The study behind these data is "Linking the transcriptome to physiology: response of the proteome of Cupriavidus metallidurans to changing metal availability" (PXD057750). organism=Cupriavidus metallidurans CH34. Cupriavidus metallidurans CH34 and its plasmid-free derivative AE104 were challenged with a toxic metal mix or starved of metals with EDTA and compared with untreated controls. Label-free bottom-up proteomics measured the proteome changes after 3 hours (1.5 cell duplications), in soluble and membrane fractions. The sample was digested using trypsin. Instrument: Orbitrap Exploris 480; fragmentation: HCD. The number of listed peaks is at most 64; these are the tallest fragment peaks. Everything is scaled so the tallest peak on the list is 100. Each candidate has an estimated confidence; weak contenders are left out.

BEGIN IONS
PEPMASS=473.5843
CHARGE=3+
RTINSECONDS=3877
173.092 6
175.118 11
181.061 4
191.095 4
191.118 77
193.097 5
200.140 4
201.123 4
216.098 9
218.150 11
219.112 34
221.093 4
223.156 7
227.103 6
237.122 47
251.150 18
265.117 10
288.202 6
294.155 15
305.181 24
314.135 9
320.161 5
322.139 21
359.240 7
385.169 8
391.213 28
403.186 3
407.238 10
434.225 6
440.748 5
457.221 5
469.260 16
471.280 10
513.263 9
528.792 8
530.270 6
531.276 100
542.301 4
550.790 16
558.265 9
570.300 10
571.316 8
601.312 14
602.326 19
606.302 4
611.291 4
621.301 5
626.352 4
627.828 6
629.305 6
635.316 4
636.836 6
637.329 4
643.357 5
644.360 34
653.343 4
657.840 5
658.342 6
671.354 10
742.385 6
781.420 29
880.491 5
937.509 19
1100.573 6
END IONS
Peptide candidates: {"SQFDLTRPDALR": "90%"}
Modifications: none; Molecular formula: C61H99N19O20; Mass error: -0.2 ppm; Share of listed intensity explained: 11%; Backbone bonds with an ion: 7 of 11; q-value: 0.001; Source protein: dTDP-4-dehydrorhamnose reductase (rfbD, Q1LJR9); Species: Cupriavidus metallidurans; Residues the ladder does not order: S1-Q2, L5-R7, P8-D9
Labelled peaks:
ion	m/z
y1	175.118
y2	288.202
y3	359.240
y5	571.316
y8^2	471.280
y9^2	528.792
y10^2	602.326
b2	216.098
y11-NH3^2	657.840
y11-NH3^2+i	658.342
Probably co-isolated: FATYGVHLPESAK, 3+, precursor 473.91. Ions: y2 218.150, b2 219.112, y3 305.181, b3 320.161, y4 434.225, y5 531.276, y6 644.360, y7 781.420, y8 880.491, y9 937.509, y10 1100.573